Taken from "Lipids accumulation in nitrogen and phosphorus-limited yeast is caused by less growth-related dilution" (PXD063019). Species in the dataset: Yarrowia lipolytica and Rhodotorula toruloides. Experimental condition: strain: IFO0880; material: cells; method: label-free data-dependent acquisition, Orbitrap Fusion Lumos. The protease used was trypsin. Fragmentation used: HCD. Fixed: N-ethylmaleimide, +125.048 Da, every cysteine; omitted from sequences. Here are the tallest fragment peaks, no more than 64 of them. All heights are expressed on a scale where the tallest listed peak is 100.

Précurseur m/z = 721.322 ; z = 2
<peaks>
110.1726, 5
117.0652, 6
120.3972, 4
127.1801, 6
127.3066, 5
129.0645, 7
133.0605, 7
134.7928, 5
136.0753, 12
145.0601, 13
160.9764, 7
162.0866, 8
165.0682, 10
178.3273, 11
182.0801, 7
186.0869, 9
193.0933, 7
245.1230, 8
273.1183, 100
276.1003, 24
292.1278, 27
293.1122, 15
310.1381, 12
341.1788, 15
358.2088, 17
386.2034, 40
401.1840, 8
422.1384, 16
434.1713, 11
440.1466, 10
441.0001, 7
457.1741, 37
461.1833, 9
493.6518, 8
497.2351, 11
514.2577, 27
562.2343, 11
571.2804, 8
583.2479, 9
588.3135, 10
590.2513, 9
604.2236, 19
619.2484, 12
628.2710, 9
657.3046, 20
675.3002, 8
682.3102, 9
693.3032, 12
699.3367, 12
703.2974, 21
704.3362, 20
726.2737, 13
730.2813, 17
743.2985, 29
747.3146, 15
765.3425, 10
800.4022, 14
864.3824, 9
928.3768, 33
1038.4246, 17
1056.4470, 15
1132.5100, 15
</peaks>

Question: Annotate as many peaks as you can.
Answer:
| m/z | ion |
|---|---|
| 117.0652 | a2 |
| 136.0753 | imm Y |
| 145.0601 | b2 |
| 182.0801 | y1 |
| 186.0869 | int. GQ |
| 245.1230 | a3 |
| 273.1183 | b3 |
| 276.1003 | int. QM[+15.9949] |
| 292.1278 | y2-H2O |
| 293.1122 | y2-NH3 |
| 310.1381 | y2 |
| 358.2088 | a4 |
| 386.2034 | b4 |
| 434.1713 | int. TGQM[+15.9949] |
| 440.1466 | y3-NH3 |
| 457.1741 | y3 |
| 497.2351 | b5-NH3 |
| 514.2577 | b5 |
| 571.2804 | b6 |
| 682.3102 | b7-NH3 |
| 699.3367 | b7 |
| 726.2737 | y6-NH3 |
| 743.2985 | y6 |
| 864.3824 | y8-CH4SO |
| 928.3768 | y8 |
| 1038.4246 | y9-H2O |
| 1056.4470 | y9 |
| 1132.5100 | b11 |

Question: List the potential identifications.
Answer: SGQIQGQTGQM[+15.9949]QY [0.99]

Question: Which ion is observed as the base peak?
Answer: The peak at m/z 273.1183 comes from b3, that is, the first 3 residues (SGQ), charge 1+.

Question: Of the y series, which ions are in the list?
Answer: y1, y2, y3, y6, y8 and y9.